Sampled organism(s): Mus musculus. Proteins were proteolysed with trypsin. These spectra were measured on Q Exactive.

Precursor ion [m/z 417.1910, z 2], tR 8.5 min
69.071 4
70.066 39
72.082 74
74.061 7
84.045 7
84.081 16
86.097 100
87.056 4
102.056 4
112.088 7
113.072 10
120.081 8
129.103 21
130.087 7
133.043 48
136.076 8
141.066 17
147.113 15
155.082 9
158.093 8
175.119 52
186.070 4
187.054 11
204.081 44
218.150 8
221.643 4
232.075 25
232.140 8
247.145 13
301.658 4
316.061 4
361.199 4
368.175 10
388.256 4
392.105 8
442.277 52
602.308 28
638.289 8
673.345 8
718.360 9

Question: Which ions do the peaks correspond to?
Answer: P immonium = 70.066; L/I immonium = 86.097; R-NH3 immonium = 112.088; a1 = 133.043; y1-NH3 = 158.093; y1 = 175.119; a2 = 204.081; y4 2+ = 221.643; b2 = 232.075; y2 = 232.140; y5 2+ = 301.658; b3 = 392.105; y4 = 442.277; y5 = 602.308; y6 = 673.345

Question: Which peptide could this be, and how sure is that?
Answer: C(cam)AC(cam)PLGR [99%]